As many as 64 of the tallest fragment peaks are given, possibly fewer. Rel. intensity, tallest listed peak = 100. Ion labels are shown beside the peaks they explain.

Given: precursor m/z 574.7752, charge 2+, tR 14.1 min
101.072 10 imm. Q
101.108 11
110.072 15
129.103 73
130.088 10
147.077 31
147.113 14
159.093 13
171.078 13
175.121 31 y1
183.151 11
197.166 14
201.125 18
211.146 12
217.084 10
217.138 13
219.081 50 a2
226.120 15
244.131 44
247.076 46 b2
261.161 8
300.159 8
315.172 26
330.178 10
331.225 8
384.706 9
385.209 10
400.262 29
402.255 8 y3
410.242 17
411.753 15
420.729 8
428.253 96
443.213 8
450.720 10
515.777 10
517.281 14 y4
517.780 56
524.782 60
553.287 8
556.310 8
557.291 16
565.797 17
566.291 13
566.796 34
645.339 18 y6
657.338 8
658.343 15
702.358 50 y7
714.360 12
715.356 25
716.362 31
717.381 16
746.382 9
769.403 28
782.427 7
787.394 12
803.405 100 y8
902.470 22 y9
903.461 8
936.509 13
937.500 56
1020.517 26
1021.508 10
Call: DMVTGGADQVR
Confidence: very high, 99%
Next best: -
Molecular formula: C45H77N15O18S | Matched intensity: 24% | Cleavages seen: 7 of 10 | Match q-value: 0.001 | Source protein: Flagellar motor switch protein FliG (fliG, A0A4P6HRB4) | Protein positions: 69-79 | Neutral mass: 1147.536 Da

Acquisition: The protease here was trypsin. Tandem mass spectra were obtained on Orbitrap Exploris 480 by means of HCD fragmentation.